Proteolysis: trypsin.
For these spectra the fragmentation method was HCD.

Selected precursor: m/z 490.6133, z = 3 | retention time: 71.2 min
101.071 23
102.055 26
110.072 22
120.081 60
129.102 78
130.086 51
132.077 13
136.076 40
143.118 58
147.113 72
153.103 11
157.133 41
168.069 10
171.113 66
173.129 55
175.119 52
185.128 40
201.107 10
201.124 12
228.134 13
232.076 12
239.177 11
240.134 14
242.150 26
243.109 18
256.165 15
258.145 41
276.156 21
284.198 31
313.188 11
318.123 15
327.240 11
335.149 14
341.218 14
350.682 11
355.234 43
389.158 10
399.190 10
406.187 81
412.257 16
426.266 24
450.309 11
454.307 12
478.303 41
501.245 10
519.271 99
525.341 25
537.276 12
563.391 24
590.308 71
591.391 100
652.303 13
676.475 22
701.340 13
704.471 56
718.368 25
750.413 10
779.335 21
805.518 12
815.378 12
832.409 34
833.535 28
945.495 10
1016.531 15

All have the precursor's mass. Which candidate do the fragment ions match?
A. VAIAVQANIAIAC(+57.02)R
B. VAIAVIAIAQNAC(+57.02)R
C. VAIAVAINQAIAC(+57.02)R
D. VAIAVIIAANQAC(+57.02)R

VAIAVAINQAIAC(+57.02)R, candidate C.

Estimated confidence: firm
Peak identities:
- 101.071: immonium Q
- 143.118: a2
- 153.103: b2-H2O
- 171.113: b2
- 175.119: y1
- 242.150: internal AVA
- 256.165: internal AIA
- 284.198: b3
- 313.188: internal QAI
- 318.123: y2-NH3
- 327.240: a4
- 335.149: y2
- 355.234: b4
- 389.158: y3-NH3
- 406.187: y3
- 454.307: b5
- 519.271: y4
- 525.341: b6
- 590.308: y5
- 701.340: y6-NH3
- 718.368: y6
- 815.378: y7-NH3
- 832.409: y7
- 945.495: y8
- 1016.531: y9